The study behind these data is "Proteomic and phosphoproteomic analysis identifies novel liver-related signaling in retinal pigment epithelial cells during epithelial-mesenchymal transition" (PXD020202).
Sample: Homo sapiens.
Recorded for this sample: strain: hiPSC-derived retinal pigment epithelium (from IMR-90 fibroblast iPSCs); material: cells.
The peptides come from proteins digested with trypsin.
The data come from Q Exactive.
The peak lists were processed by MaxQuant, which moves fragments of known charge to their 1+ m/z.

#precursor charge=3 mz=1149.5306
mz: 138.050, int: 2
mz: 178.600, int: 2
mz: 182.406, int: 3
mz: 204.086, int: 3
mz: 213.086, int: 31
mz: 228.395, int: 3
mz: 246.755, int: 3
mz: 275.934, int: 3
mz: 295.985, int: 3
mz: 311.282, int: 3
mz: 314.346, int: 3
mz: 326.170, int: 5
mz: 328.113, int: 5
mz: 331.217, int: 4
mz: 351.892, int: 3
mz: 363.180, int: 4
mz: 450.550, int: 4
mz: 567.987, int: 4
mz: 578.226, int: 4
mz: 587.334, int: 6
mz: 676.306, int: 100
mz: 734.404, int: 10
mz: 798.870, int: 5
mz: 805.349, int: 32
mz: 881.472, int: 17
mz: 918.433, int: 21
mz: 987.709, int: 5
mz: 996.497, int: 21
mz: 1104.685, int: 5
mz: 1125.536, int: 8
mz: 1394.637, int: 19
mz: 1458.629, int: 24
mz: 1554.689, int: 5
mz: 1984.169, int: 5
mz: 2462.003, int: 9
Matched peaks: 363.180 y3 +MGR, 676.306 y6 +PSE, 805.349 y7 +E, 918.433 y8 +L, 331.217 b1 +[TMT6plex]-T, 587.334 b3 +QQ, 734.404 b4 +F, 881.472 b5 +F, 996.497 b6 +D, 1125.536 b7 +E, 1458.629 b10 +M[Oxidation]AD, 1394.637 b10-CH4SO, 213.086 DP internal, 326.170 PDL internal, 328.113 DPD internal
Assignment: [TMT6plex]-TQQFFDEM[Oxidation]ADPDLLEESSSLLEPSEMGR (probable)
Modified residues: a TMT 6/10/11-plex tag on the N-terminus and oxidation on M8; Formula: C144[13C]4H229N34[15N]O55S2; Intensity explained: 80%; Protein: V-type proton ATPase 116 kDa subunit a 1 (ATP6V0A1, Q93050); Residues: 135-162; Observed mass: 3445.570 Da